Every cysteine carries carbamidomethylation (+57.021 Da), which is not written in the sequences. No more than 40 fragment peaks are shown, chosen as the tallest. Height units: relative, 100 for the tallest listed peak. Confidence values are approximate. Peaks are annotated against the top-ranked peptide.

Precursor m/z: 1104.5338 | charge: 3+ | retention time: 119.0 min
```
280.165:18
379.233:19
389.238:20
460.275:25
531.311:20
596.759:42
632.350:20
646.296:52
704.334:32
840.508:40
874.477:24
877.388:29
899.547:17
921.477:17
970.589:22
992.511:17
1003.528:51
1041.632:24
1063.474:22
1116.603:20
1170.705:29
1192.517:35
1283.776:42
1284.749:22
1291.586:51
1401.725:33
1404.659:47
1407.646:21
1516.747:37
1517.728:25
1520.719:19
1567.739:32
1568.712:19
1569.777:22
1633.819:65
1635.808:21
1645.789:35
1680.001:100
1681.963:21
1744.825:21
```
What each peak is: 389.24: y3, 460.28: y4, 531.31: y5, 874.48: y8, 1003.53: y9, 1116.60: y10, 1401.73: y13, 1516.75: y14, 1645.79: y15, 877.39: b7, 1063.47: b8, 1192.52: b9, 596.76: b9(2+), 1291.59: b10, 646.30: b10(2+), 1404.66: b11, 1567.74: b12
Peptide candidates:
- QRFEAMNWEVLYVEDGNNIEELTAALEK | 0.99
Modifications: none | Chemical formula: C146H223N37O49S | Calculated monoisotopic mass: 3310.5816 Da | Mass error: -0.6 ppm | Protein match: Transketolase (BATR1942_06975, A0ABM5LWU4) | Order taken from the database: Q1-N7, G16-N18, E21-T23, L26-K28

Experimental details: Source organism: Bacillus atrophaeus ATCC 9372. Enzymatic digestion was performed using trypsin. Mass spectrometer: Q Exactive HF.